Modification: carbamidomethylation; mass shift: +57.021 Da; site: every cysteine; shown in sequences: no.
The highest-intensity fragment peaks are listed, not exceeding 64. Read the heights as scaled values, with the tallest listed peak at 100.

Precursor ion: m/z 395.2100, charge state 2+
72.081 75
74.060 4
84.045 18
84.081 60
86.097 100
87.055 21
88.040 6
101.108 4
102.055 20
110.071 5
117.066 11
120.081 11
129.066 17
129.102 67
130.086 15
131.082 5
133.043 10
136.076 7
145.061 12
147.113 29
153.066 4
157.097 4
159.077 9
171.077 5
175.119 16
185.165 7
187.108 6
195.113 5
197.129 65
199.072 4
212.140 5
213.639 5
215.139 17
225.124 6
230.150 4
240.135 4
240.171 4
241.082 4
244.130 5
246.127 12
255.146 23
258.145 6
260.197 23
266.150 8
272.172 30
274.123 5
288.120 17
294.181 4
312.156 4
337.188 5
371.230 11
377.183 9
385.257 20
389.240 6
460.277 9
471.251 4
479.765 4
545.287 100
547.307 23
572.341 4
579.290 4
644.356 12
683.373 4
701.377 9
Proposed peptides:
  KDN[+0.9840]GNLK [high, 90%]
  KDNGN[+0.9840]LK [very low, 5%]
Mass error: +3.3 ppm
Matched intensity: 32%
Bond coverage: 3 of 6
Annotated peaks (top candidate):
84.081 → immonium K-NH3
86.097 → immonium L/I
87.055 → immonium N
88.040 → immonium D
101.108 → a1+
129.102 → y1-H2O+
130.086 → y1-NH3+
147.113 → y1+
244.130 → b2+
260.197 → y2+

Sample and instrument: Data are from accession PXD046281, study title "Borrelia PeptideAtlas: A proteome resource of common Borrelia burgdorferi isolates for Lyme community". Sample: Borreliella burgdorferi. The sample: run type: fraction series; strain: B31-5A4; extract: total proteome, high pH reversed-phase fractionation; fraction: fraction 6.